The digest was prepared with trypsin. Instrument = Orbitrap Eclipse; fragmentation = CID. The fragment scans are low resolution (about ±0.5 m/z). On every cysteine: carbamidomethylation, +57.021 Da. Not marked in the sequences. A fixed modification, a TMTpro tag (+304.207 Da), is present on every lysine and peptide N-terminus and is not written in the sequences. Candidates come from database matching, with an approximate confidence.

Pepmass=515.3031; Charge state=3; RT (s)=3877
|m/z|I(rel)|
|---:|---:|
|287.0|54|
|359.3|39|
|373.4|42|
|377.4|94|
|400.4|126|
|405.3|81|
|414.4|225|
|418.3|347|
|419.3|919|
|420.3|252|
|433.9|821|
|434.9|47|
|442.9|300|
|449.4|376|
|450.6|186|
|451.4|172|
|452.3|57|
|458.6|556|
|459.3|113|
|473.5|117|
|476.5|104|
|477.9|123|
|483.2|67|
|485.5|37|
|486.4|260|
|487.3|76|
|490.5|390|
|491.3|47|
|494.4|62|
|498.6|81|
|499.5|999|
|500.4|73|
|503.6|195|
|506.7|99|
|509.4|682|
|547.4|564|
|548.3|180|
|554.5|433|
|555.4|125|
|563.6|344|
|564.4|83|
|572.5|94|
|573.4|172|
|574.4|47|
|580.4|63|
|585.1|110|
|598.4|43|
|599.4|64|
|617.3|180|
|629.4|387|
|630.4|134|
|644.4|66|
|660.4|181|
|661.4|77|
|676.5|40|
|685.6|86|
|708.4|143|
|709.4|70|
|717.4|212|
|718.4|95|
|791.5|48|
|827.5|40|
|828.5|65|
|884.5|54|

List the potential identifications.
1) LPGGPTGLQPFR (near certain, 99%)

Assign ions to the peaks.
359.3 is y6++, 405.3 is b6-H2O++, 414.4 is b6++, 418.3 is b1+, 419.3 is y3+, 420.3 is y3+ iso1, 433.9 is b7-H2O++, 442.9 is b7++, 458.6 is y8++, 490.5 is b8-H2O++, 499.5 is b8++, 509.4 is p-H2O+++, 547.4 is y4+, 548.3 is y4+ iso1, 554.5 is b9-H2O++, 563.6 is b9++, 572.5 is b3+, 629.4 is b4+, 630.4 is b4+ iso1, 660.4 is y5+, 661.4 is y5+ iso1, 676.5 is b11-H2O++, 685.6 is b11++, 717.4 is y6+, 718.4 is y6+ iso1, 827.5 is b6+, 884.5 is b7+

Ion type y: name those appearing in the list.
y3, y4, y5, y6 and y8.

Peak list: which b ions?
b1, b3, b4, b6, b7, b8, b9 and b11.

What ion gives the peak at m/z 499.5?
m/z 499.5 is b8++: the first 8 residues (LPGGPTGL), charge 2+.

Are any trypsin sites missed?
There are none.